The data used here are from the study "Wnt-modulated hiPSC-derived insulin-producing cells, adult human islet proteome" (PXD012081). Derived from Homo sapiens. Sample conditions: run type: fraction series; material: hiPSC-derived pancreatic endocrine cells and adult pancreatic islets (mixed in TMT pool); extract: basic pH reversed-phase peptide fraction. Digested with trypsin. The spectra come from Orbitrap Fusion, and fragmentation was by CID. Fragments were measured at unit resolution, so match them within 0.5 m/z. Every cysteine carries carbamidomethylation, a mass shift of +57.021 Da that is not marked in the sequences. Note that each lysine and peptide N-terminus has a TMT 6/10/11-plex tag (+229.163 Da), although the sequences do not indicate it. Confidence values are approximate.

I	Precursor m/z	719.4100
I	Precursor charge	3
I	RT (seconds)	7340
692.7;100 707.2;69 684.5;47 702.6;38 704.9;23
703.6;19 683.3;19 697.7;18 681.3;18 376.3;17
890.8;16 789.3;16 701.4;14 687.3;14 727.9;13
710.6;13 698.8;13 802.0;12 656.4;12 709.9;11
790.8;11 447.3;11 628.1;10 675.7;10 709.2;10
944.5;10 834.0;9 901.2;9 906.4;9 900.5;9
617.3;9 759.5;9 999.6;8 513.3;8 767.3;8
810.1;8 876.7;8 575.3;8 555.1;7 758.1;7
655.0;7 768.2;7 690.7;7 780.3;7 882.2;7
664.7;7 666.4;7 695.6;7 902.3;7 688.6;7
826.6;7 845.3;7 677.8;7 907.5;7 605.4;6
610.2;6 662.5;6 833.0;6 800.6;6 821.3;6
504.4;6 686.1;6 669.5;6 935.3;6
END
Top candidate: GWGSPPLTTQLSPTGAK (confidence 99%)
Elemental formula: C92[13C]8H160N22[15N]2O28 | Calculated monoisotopic mass: 2155.2043 Da | Intensity explained: 23% | Bonds covered: 7 of 16 | Species: Homo sapiens | Stretches of unproven order: G1-T8, T9-Q10, T14-G15
Matched peaks: 376.3 -> y1; 447.3 -> y2; 513.3 -> b8++; 605.4 -> y4; 617.3 -> b4 or y10++; 628.1 -> b10++; 684.5 -> b11++; 702.6 -> y5; 703.6 -> y5 isotope; 727.9 -> b12++; 789.3 -> y6